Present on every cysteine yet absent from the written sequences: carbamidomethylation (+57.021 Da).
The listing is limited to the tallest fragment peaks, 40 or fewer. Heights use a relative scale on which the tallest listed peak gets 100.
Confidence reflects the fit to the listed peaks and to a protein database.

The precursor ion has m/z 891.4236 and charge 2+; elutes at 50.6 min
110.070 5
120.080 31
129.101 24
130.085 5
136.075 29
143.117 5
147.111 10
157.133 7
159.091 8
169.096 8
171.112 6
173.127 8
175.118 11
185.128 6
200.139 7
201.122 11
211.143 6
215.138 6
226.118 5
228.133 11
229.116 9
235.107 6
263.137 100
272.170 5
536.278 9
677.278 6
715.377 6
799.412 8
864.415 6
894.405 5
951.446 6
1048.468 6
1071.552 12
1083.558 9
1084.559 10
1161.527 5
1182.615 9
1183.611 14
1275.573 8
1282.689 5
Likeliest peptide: FDDAEVQKDINLMPF
Assignment confidence: 0.70
Observed mass: 1780.833 Da
Explained peaks:
263.14,y2
120.08,immonium F
1275.57,b11
1048.47,b9
235.11,a2
677.28,b6
1161.53,b10

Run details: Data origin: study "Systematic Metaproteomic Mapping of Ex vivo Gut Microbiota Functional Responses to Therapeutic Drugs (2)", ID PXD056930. Ex vivo fecal microbiota cultured with drugs; proteins trypsin-digested; label-free nanoLC-MS/MS on C18 tip column, 1 h gradient, Orbitrap Exploris 480, DDA top-15 HCD. Sample conditions: organism: human gut metagenome; material: feces (ex vivo cultured gut microbiota). The enzyme used for digestion was trypsin. For these measurements the instrument was Orbitrap Exploris 480 and fragmentation was done by HCD.